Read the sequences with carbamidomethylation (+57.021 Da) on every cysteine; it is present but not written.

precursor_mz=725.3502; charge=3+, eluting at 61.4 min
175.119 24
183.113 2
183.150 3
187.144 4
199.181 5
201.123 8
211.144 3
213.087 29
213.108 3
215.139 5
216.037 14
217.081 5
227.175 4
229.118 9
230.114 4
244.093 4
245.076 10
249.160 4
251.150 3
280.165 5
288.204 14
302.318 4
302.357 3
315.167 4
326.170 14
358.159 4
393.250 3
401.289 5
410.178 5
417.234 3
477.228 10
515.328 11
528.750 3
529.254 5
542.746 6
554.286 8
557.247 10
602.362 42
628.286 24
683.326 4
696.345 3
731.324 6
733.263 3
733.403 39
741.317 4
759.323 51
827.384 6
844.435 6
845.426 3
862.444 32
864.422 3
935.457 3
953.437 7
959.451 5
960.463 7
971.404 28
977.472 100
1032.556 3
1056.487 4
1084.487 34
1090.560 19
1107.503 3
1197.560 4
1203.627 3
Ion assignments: 175.119 = y1 +R | 288.204 = y2 +I | 401.289 = y3 +L | 515.328 = y4 +N | 602.362 = y5 +S | 733.403 = y6 +M | 862.444 = y7 +E | 977.472 = y8 +D | 1090.560 = y9 +I | 410.178 = b4 | 557.247 = b5 +F | 628.286 = b6 +A | 759.323 = b7 +M | 971.404 = b9 +PD | 1084.487 = b10 +L | 542.746 = b10(2+) | 844.435 = y7-H2O | 845.426 = y7-NH3 | 741.317 = b7-H2O | 529.254 = a5 | 731.324 = a7 | 1056.487 = a10 | 199.181 = int. LI-CO | 201.123 = int. DL-CO | 213.087 = int. PD | 217.081 = int. DE-CO | 227.175 = int. LI | 229.118 = int. DL | 245.076 = int. DE | 315.167 = int. SNL | 326.170 = int. PDL | 358.159 = int. IDE | 554.286 = int. PDLID | 683.326 = int. PDLIDE
Call: GSQHFAMPDLIDEMSNLIR, 0.99
Monoisotopic mass: 2173.0296 Da
Error: -0.4 ppm
Share of listed intensity explained: 82%
Backbone bonds with an ion: 14 of 18
Species: Giardia duodenalis
Order not shown by the fragments: G1-H4, P8-D9

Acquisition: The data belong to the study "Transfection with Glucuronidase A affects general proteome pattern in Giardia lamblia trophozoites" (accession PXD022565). Sample organism: Giardia duodenalis assemblage B. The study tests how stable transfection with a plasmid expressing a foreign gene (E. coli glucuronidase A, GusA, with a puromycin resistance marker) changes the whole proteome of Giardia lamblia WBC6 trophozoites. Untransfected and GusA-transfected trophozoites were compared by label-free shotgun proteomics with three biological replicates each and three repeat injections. Enzymatic digestion was performed using trypsin. Note that the data were acquired on Q Exactive HF with HCD fragmentation.